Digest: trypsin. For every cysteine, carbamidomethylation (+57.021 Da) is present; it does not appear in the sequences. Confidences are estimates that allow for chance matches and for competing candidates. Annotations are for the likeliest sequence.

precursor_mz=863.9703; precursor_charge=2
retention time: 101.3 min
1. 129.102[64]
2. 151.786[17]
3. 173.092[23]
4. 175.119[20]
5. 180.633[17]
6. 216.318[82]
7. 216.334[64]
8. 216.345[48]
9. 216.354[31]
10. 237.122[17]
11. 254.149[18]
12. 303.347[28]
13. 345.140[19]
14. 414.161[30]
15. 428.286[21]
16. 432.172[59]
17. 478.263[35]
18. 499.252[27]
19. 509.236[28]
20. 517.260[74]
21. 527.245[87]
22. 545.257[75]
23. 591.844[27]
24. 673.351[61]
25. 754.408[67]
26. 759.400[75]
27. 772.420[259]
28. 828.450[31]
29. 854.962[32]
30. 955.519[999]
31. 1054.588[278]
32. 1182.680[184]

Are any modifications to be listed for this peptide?
None to report.

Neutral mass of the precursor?
That works out to 1725.926 Da: (m/z − 1.00728) × 2.

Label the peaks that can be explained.
175.119 (y1 +R); 759.400 (y7); 955.519 (y9 +PV); 478.263 (y9++); 1054.588 (y10 +V); 1182.680 (y11 +K); 591.844 (y11++); 828.450 (y16++); 173.092 (b2 +AT); 345.140 (b4 +GD); 432.172 (b5 +S); 545.257 (b6 +I); 673.351 (b7 +K); 772.420 (b8 +V); 414.161 (b5-H2O); 527.245 (b6-H2O); 754.408 (b8-H2O); 517.260 (a6); 854.962 (precursor-H2O++); 254.149 (int PVG); 428.286 (int SIKV)

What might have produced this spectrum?
  ATGDSIKVPVGEEVLGR 0.99

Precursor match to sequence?
We calculate m/z 863.9703, so the error is 0.0 ppm.

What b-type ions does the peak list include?
b2, b4, b5, b6, b7 and b8.

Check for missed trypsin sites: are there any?
Yes, 1; the enzyme did not cut after K7.

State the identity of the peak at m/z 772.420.
m/z 772.420 is assigned as b8, that is, the first 8 residues (ATGDSIKV), charge 1+.